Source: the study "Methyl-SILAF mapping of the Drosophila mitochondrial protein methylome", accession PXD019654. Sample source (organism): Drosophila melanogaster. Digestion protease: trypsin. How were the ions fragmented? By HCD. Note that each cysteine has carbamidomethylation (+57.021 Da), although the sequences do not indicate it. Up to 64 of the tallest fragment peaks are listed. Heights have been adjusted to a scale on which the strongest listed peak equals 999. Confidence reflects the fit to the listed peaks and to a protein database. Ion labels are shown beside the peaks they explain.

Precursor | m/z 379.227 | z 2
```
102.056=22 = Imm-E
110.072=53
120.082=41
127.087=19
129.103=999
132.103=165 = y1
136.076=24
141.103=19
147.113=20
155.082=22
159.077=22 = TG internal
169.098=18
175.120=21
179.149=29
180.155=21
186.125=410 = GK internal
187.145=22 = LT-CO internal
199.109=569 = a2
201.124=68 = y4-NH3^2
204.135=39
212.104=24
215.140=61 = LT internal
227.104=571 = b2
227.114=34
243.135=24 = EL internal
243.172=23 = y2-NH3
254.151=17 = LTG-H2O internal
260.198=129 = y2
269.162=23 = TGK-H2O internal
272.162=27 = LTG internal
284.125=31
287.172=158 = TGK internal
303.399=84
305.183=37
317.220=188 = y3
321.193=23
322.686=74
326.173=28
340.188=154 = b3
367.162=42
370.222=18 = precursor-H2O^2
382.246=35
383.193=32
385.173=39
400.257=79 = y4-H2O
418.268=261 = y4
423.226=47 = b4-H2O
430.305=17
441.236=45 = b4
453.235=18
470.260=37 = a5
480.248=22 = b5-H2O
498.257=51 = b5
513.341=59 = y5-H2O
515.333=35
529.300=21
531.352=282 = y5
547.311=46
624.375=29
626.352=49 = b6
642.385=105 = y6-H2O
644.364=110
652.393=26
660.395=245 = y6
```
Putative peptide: PELTGKL - 99%
Mods: none; Monoisotopic mass: 756.4382 Da; Explained intensity: 65%; Protein: LD07532p (wal, Q7KLW5); Protein's organism: Drosophila melanogaster; Precursor neutral mass: 756.439 Da